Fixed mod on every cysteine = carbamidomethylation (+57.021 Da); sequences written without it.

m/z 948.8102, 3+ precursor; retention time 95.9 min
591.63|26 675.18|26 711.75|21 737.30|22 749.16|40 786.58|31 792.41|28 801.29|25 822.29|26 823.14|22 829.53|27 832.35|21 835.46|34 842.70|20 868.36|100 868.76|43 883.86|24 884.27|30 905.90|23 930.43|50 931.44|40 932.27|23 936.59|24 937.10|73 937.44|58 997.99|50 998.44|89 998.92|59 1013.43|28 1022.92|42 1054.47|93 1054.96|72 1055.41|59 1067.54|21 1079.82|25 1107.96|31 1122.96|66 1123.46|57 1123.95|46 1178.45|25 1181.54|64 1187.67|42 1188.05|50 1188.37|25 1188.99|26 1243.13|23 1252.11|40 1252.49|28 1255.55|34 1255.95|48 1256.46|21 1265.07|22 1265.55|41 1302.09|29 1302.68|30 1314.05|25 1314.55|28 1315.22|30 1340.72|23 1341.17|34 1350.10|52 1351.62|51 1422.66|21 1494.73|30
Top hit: EIVEEHLDLCLAAGINHEGINAEVAK
Confidence: 99%
PTMs: only the fixed ones
Chemical formula: C122H198N34O42S
Calculated monoisotopic mass: 2843.4124 Da
Precursor mass error: -1.3 ppm
Share of listed intensity explained: 46%
Cleavages seen: 16 of 25
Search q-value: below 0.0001
Neutral mass: 2843.409 Da
Residues whose order the peaks leave open: D8-L9, C10-I15, G19-I20, N21-E23
Fragment ions:
y24+++ 868.36
y20++ 1054.47
y19++ 998.44
y21++ 1122.96
y11+ 1181.54
b25++ 1350.10
y13+ or b11+ 1351.62
y22++ 1188.05
y9+ 930.43
b18++ 1022.92
y21+++ 749.16
y23++ 1252.11
b20++ 1107.96
y17++ 884.27
y24++ 1302.09
y22+++ 792.41
b18-H2O++ 1013.43
b24++ 1314.55
y8+ 801.29
b25-H2O++ 1340.72
y23-H2O++ 1243.13
y25+++ 905.90
b6+ 737.30
b23++ 1265.07
b15++ or b7-H2O+ 832.35
b12+ or y14+ 1422.66
y10+ 1067.54
y14++ or b12++ 711.75

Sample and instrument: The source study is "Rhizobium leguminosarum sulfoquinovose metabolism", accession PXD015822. The biological source of the sample is Rhizobium cf. leguminosarum. Sample conditions: material: whole cell lysate; treatment: sulfoquinovose. Proteolysis was carried out with trypsin. Instrument: LTQ Orbitrap Elite; fragmentation: CID. Expect fragment mass errors of up to 0.5 m/z.